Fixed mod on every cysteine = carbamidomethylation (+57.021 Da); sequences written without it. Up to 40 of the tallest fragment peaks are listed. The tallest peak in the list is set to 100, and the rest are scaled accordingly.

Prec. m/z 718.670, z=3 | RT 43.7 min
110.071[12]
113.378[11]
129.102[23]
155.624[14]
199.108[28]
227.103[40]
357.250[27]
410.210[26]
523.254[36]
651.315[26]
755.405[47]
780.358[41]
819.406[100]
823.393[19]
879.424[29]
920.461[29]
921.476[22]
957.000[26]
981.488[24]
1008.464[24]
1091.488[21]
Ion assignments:
| m/z | ion |
|---|---|
| 110.071 | immonium H |
| 129.102 | y1-18 |
| 199.108 | internal-TP |
| 227.103 | internal-PE |
| 410.210 | y7^2+ |
| 523.254 | y9^2+ |
| 651.315 | b6 |
| 755.405 | y7-64 |
| 780.358 | b7 |
| 819.406 | y7 |
| 879.424 | b8 |
| 1008.464 | b9 |
| 1091.488 | b10-18 |
Call: VDEHGIEVETPEPTM[+15.9949]QQAK
Confidence: probable
Formula: C90H144N24O35S | Backbone bonds with an ion: 6 of 18 | From protein: Transmembrane protein (TGME49_272370, S8F1T1) | Residues: 2307-2325

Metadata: The sample derives from Toxoplasma gondii ME49. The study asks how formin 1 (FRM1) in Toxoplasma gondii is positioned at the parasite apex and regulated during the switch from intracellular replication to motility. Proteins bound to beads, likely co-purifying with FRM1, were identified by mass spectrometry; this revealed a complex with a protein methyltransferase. Sample details: strain: ME49; extract: in-gel tryptic digest. Digested with trypsin. Acquisition instrument: Orbitrap Eclipse.